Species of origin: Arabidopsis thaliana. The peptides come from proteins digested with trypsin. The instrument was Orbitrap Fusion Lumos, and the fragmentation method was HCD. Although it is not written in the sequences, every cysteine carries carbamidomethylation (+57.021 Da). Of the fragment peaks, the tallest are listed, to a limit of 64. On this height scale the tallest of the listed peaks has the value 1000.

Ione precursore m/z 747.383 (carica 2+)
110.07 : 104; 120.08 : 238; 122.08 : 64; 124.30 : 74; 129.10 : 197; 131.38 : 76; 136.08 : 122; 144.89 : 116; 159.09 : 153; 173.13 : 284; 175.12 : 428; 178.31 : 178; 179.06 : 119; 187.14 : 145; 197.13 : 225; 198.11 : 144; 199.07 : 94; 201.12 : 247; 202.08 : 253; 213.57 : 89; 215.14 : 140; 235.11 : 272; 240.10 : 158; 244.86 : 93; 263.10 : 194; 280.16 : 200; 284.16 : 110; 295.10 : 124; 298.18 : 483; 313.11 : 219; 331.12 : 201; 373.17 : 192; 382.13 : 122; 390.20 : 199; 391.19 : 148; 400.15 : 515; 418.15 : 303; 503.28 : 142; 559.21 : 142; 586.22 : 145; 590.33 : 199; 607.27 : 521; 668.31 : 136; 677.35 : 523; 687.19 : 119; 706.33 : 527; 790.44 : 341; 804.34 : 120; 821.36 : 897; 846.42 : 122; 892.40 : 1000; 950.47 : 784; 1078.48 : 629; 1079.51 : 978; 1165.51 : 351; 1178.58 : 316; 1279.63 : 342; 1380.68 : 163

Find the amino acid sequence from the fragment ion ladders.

The precursor has m/z 747.383 and charge 2+, which gives a neutral mass of 1492.751 Da.

Stepping through the y ions from the C-terminus, beginning from water plus a proton (19.018):
y1 175.12: +156.10 = R
y? 590.33: +415.21 = an unresolved gap
y? 677.35: +87.02 = S
y? 790.44: +113.09 = L/I
y? 950.47: +160.03 = C(+57.02)
y? 1079.51: +129.04 = E
y? 1178.58: +99.07 = V
y? 1279.63: +101.05 = T
y? 1380.68: +101.05 = T
Gap between the last y ion and the whole peptide (MH+): 113.08 = L/I

These steps get as far as LTTVECLS[gap 415.21]R, leaving the gaps open. L stands for leucine or isoleucine, which have the same mass.

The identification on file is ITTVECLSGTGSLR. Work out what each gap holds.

415.21 = GTGSL (calculated 415.207)
The whole peptide comes to 1492.756 Da, against 1492.751 measured.

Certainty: confident, 99%
Peak labels:
- 175.12: y1
- 187.14: a2
- 197.13: b2-H2O
- 215.14: b2
- 298.18: b3-H2O
- 590.33: y6
- 677.35: y7
- 790.44: y8
- 950.47: y9
- 1079.51: y10
- 1178.58: y11
- 1279.63: y12
- 1380.68: y13